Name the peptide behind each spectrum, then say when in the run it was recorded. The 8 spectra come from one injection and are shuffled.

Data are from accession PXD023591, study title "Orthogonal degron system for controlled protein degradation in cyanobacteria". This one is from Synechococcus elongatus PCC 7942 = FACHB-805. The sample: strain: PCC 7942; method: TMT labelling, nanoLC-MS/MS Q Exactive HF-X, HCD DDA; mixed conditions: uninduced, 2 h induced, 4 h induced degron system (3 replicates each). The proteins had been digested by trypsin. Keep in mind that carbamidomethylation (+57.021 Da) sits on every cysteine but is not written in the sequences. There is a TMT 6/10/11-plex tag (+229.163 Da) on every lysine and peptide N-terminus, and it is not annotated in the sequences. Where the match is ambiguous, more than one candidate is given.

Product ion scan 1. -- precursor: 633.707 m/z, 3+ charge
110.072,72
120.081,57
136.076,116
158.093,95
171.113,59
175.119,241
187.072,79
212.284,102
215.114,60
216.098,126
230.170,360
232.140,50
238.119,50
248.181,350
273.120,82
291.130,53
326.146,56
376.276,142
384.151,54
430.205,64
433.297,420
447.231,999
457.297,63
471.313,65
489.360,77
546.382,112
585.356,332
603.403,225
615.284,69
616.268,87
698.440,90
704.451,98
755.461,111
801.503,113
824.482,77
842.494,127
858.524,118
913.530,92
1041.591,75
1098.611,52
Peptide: LGANIGSAQGPTGLGK
Probability correct: 0.99
Fragment annotation: 216.098 int. GSA, 230.170 intact tag, 376.276 y1, 433.297 y2, 471.313 b3, 546.382 y3, 585.356 b4, 603.403 y4, 698.440 b5, 704.451 y5, 755.461 b6, 801.503 y6, 824.482 b7-H2O, 842.494 b7, 858.524 y7, 913.530 b8, 1041.591 b9, 1098.611 b10
tR = 55.0 min

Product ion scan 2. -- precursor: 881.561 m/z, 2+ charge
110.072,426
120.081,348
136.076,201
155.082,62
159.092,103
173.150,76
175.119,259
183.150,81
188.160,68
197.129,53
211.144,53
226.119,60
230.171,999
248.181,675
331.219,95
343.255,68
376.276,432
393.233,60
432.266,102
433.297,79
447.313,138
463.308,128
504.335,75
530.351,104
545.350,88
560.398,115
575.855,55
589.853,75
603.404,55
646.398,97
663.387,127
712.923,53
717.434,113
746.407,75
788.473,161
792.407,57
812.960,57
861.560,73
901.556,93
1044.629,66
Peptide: TTLTAAITTVLAK
Probability correct: 0.99
Fragment annotation: 230.171 intact tag, 331.219 b1, 376.276 y1, 432.266 b2, 447.313 y2, 545.350 b3, 560.398 y3, 646.398 b4, 717.434 b5, 788.473 b6, 861.560 y6, 901.556 b7
tR = 88.0 min

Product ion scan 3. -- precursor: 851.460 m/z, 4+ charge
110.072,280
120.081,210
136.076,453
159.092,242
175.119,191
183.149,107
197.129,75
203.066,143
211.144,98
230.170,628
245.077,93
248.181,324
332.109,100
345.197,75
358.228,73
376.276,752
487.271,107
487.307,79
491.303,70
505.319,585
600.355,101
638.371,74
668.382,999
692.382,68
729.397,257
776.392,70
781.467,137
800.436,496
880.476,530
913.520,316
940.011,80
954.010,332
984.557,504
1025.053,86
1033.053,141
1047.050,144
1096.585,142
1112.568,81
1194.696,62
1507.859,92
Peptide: QELEAIAPIIEAHDFWVVSDEIYEK
Probability correct: 0.90
Fragment annotation: 110.072 immonium H, 120.081 immonium F, 136.076 immonium Y, 159.092 immonium W, 183.149 int. PI-CO, 203.066 int. SD, 211.144 int. PI, 230.170 intact tag, 245.077 int. DE, 332.109 int. SDE, 358.228 b1, 376.276 y1, 487.271 b2, 487.307 y2-H2O, 505.319 y2, 600.355 b3, 668.382 y3, 729.397 b4, 781.467 y4, 800.436 b5, 880.476 b14^2, 913.520 b6, 954.010 b15^2, 984.557 b7, 1047.050 b16^2, 1096.585 b17^2, 1112.568 y7, 1194.696 b9, 1507.859 b12
tR = 103.4 min

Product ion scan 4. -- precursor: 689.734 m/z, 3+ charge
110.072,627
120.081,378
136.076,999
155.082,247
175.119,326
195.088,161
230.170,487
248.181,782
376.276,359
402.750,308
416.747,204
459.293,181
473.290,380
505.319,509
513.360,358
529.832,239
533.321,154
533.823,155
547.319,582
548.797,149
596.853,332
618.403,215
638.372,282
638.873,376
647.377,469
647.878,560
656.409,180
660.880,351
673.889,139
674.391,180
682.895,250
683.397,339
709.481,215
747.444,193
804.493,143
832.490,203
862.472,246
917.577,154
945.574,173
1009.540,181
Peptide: RPYSVILFDEIEK
Probability correct: 0.99
Fragment annotation: 120.081 immonium F, 136.076 immonium Y, 230.170 intact tag, 376.276 y1, 416.747 b5^2, 473.290 b6^2, 505.319 y2, 529.832 b7^2, 618.403 y3, 660.880 b9^2, 747.444 y4, 804.493 a5, 832.490 b5, 862.472 y5, 917.577 a6, 945.574 b6, 1009.540 y6
tR = 68.8 min

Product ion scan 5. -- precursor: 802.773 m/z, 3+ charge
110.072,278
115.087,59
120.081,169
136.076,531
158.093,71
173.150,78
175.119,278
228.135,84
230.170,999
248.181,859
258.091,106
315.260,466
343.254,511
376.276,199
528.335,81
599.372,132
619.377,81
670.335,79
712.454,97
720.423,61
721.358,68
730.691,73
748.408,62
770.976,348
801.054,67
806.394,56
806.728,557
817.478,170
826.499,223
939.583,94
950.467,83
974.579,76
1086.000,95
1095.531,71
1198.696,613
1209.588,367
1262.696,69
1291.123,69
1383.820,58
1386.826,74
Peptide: VAQALNLPCYETPTGWK
Probability correct: 0.99
Fragment annotation: 136.076 immonium Y, 230.170 intact tag, 376.276 y1, 528.335 b3, 599.372 b4, 619.377 y3, 712.454 b5, 720.423 y4, 817.478 y5, 826.499 b6, 939.583 b7
tR = 77.9 min

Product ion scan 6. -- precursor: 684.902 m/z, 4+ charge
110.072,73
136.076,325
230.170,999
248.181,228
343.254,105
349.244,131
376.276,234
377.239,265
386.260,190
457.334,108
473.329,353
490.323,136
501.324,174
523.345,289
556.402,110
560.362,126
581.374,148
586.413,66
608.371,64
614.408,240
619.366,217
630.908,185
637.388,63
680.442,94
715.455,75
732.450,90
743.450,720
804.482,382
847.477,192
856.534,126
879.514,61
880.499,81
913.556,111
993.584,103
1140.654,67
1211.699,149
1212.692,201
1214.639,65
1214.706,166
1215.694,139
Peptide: ITGLELGADDYVVKPFSPK
Probability correct: 0.99
Fragment annotation: 136.076 immonium Y, 230.170 intact tag, 343.254 b1, 376.276 y1, 457.334 int. VK, 473.329 y2, 501.324 b3, 556.402 int. VVK, 560.362 y3, 581.374 y6^2, 586.413 a4, 614.408 b4, 630.908 y7^2, 680.442 y8^2, 715.455 a5, 743.450 b5, 804.482 y5, 856.534 b6, 913.556 b7, 1214.639 b10
Probable second peptide in the scan: FIELNFK, 2+, precursor 684.92. Ions: 490.323 b2, 523.345 y2, 619.366 b3, 637.388 y3, 732.450 b4, 879.514 y5
tR = 79.9 min

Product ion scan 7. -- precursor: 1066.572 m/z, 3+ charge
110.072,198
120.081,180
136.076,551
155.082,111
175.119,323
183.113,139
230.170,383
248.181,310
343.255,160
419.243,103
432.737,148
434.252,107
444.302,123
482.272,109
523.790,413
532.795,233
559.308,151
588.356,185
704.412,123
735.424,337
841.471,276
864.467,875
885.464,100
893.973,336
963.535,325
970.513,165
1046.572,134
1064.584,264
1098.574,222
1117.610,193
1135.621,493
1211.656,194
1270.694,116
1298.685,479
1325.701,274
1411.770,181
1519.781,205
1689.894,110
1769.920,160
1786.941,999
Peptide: LTSGFEVTAYIPGIGHNLQEHSVVMIR
Probability correct: 0.99
Fragment annotation: 110.072 immonium H, 120.081 immonium F, 136.076 immonium Y, 155.082 int. PG, 175.119 y1, 230.170 intact tag, 343.255 b1, 419.243 y3, 444.302 b2, 588.356 b4, 704.412 y6, 735.424 b5, 841.471 y7, 864.467 b6, 885.464 y16-NH3^2, 893.973 y16^2, 963.535 b7, 970.513 y8, 1046.572 b8-H2O, 1064.584 b8, 1098.574 y9, 1117.610 b9-H2O, 1135.621 b9, 1211.656 y10, 1270.694 a10, 1298.685 b10, 1325.701 y11, 1411.770 b11, 1519.781 y13, 1689.894 y15, 1769.920 y16-NH3, 1786.941 y16
tR = 78.8 min

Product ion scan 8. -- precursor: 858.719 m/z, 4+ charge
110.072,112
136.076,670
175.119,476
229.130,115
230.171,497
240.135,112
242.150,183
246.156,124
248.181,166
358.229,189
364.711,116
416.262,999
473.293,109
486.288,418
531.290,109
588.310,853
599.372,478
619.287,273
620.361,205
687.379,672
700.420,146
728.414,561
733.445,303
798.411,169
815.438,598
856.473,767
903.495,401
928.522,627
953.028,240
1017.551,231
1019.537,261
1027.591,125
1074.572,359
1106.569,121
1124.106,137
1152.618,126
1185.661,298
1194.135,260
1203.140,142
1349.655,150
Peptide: QQIEQYSQDVKVENVGTVLQVGDGIAR
Probability correct: 0.99
Fragment annotation: 136.076 immonium Y, 175.119 y1, 229.130 y2-NH3, 230.171 intact tag, 242.150 int. QI, 246.156 y2, 358.229 b1, 416.262 y4, 486.288 b2, 531.290 y5, 588.310 y6, 599.372 b3, 687.379 y7, 700.420 a4, 728.414 b4, 798.411 y8-NH3, 815.438 y8, 856.473 b5, 903.495 b11^2, 928.522 y9, 953.028 b12^2, 1017.551 b13^2, 1019.537 b6, 1027.591 y10, 1074.572 b14^2, 1106.569 b7, 1124.106 b15^2, 1152.618 b16^2, 1185.661 y12, 1194.135 b17-H2O^2, 1203.140 b17^2, 1349.655 b9
tR = 72.8 min